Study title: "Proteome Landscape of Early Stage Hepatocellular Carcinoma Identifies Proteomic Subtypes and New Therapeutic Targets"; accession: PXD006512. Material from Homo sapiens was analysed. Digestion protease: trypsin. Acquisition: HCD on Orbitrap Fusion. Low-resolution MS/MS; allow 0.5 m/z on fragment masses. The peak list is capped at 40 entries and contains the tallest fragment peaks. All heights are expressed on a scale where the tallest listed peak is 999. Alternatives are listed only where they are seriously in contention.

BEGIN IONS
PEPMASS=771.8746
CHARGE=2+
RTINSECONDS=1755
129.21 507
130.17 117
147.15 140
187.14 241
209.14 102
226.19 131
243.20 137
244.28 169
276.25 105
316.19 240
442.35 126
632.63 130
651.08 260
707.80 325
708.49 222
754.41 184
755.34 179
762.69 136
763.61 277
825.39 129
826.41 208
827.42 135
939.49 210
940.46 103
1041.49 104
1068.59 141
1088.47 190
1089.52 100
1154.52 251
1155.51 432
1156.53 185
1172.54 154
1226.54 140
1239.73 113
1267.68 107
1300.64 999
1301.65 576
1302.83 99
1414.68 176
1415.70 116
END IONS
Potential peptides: {"KNPDSQYGELIEK plus a sodium ion in place of a proton (+21.982 Da), site not determined": "90%"}
From protein: UMP-CMP kinase (CMPK1, P30085); Taxon: Homo sapiens
Peak identities: {"y1-H2O+": 129.21, "y1+": 147.15, "b2-NH3+": 226.19, "b2+": 243.20, "y2+": 276.25, "y11++": 651.08, "y12++": 707.80, "b9+": 1041.49, "y9+": 1088.47, "y9+ M+1": 1089.52, "b10+": 1154.52, "b11+": 1267.68, "y11+": 1300.64, "y11+ M+1": 1301.65, "y12+": 1414.68, "y12+ M+1": 1415.70}